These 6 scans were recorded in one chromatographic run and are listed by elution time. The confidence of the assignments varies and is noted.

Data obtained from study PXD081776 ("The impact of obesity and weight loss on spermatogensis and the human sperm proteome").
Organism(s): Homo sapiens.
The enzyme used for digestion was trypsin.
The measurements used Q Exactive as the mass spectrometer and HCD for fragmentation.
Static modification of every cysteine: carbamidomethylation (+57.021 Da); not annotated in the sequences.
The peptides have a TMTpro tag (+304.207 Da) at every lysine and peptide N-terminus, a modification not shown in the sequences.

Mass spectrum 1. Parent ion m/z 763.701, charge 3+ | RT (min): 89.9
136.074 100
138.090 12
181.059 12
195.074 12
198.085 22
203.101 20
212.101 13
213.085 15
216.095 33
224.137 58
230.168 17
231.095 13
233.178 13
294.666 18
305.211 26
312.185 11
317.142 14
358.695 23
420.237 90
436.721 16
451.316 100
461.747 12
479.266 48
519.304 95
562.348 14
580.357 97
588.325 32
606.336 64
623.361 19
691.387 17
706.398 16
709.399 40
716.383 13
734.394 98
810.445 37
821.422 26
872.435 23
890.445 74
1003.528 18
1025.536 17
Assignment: DVSQSS(+79.97)IYSQTEEK 0.90; alternatively DVSQS(+79.97)SIYSQTEEK 0.05
Same sequence; the site is what is uncertain.
Modifications: phosphorylation on S6; Monoisotopic mass: 2288.1070 Da; Neutral mass: 2288.081 Da
Fragment ions for the first candidate: 136.074 is Imm-Y, 198.085 is internal SQ-H2O, 203.101 is internal TE-CO, 213.085 is internal TE-H2O, 216.095 is internal SQ, 231.095 is internal TE, 305.211 is intact tag, 317.142 is internal SQT, 420.237 is b1+, 451.316 is y1+, 519.304 is b2+, 562.348 is y2-H2O+, 580.357 is y2+, 588.325 is b3-H2O+, 606.336 is b3+, 691.387 is y3-H2O+, 706.398 is a4+, 709.399 is y3+, 716.383 is b4-H2O+, 734.394 is b4+, 810.445 is y4+, 821.422 is b5+, 890.445 is b6-H3PO4+, 1003.528 is b7-H3PO4+, 1025.536 is y6+

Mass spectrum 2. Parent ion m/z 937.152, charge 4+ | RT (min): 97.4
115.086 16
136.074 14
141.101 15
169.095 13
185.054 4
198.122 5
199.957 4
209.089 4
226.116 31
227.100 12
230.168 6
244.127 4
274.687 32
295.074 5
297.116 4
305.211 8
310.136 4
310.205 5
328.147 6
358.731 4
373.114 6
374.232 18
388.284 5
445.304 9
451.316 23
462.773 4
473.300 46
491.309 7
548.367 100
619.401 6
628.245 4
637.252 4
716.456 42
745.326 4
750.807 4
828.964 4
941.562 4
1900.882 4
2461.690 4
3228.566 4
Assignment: SVPCDS(+79.97)NEANEM(+15.99)M(+15.99)PETSSGYSDPQPAPK 0.40; alternatively S(+79.97)VPCDSNEANEM(+15.99)M(+15.99)PETSSGYSDPQPAPK 0.15
Same sequence; the site is what is uncertain.
Neutral mass: 3744.579 Da
Fragment ions for the first candidate: 136.074 is Imm-Y, 141.101 is internal PA-CO, 169.095 is internal PA, 198.122 is internal PQ-CO, 209.089 is internal PE-H2O, 226.116 is internal PQ, 227.100 is internal PE, 274.687 is y2++, 295.074 is internal M(+15.99)M(+15.99), 305.211 is intact tag, 310.136 is internal PET-H2O, 310.205 is y3++, 328.147 is internal PET, 358.731 is y4++, 373.114 is internal PCD, 451.316 is y1+, 462.773 is y6-NH3++, 473.300 is b2-H2O+, 491.309 is b2+, 548.367 is y2+, 619.401 is y3+, 716.456 is y4+, 941.562 is y6+

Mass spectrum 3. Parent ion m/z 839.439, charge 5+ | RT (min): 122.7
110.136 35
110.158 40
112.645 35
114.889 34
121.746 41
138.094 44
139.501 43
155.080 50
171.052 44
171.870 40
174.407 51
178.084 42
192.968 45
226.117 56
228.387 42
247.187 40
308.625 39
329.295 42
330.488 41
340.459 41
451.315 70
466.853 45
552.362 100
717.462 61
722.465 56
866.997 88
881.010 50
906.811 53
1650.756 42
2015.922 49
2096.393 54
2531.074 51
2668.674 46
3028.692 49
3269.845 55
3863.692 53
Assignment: no confident match
Neutral mass: 4192.159 Da

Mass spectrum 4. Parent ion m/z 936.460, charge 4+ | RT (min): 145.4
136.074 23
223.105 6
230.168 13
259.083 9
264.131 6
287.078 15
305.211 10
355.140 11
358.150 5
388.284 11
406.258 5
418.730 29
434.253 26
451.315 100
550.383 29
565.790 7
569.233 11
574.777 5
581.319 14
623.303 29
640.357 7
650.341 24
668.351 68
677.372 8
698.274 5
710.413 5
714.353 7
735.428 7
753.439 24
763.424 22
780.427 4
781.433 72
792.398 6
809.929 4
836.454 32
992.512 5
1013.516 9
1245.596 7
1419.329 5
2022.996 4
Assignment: EFSLPPCVDEKDVTYSYGLGS(+79.97)CVK 0.90
Modifications: phosphorylation on S21; Monoisotopic mass: 3741.8493 Da; Neutral mass: 3741.811 Da
Fragment ions: 136.074 is Imm-Y, 305.211 is intact tag, 355.140 is internal PPC, 406.258 is a1+, 418.730 is y5-H3PO4++, 434.253 is b1+, 451.315 is y1+, 550.383 is y2+, 569.233 is internal PPCVD, 581.319 is b2+, 640.357 is a3+, 650.341 is b3-H2O+, 668.351 is b3+, 677.372 is internal DEK, 698.274 is internal PPCVDE, 710.413 is y3+, 753.439 is a4+, 763.424 is b4-H2O+, 781.433 is b4+, 792.398 is internal DEKD, 836.454 is y5-H3PO4+, 1013.516 is b12++

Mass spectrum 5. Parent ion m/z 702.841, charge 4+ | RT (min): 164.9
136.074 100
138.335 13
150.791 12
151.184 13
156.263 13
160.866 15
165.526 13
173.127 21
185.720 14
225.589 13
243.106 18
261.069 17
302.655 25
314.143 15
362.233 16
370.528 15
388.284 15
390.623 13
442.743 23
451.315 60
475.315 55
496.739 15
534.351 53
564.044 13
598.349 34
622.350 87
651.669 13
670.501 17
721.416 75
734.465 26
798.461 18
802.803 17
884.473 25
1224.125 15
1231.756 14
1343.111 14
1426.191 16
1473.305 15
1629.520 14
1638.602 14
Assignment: GLM(+15.99)VYANQVAS(+79.97)DMMVSLM(+15.99)K 0.85
Modifications: oxidation on M3, phosphorylation on S11 and oxidation on M18; Monoisotopic mass: 2807.3628 Da; Neutral mass: 2807.335 Da
Fragment ions: 136.074 is Imm-Y, 243.106 is internal NQ, 314.143 is internal ANQ, 362.233 is b1+, 451.315 is y1+, 475.315 is b2+, 534.351 is y2-CH4SO+, 598.349 is y2+, 622.350 is b3+, 721.416 is b4+, 734.465 is y4-CH4SO+, 798.461 is y4+, 884.473 is b5+

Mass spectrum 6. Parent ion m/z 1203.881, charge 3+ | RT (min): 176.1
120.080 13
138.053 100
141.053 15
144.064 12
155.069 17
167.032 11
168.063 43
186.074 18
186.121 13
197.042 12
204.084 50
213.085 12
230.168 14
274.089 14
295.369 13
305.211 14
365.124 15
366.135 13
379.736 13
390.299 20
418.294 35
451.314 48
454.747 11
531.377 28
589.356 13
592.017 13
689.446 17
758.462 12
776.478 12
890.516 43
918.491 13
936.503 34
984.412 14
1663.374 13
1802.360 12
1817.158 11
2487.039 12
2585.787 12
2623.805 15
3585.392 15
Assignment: ILASSCCS(+79.97)S(+79.97)NILGSVNVCGFEPDQVK 0.40; alternatively ILASSCCS(+79.97)SNILGS(+79.97)VNVCGFEPDQVK 0.30; alternatively ILASSCCSS(+79.97)NILGS(+79.97)VNVCGFEPDQVK 0.20
Same sequence; the site is what is uncertain.
Neutral mass: 3608.621 Da
Fragment ions for the first candidate: 120.080 is Imm-F, 305.211 is intact tag, 365.124 is internal CGF, 390.299 is a1+, 418.294 is b1+, 451.314 is y1+, 531.377 is b2+, 689.446 is b4+, 758.462 is b5-H2O+, 776.478 is b5+, 890.516 is y5+, 918.491 is b6-H2O+, 936.503 is b6+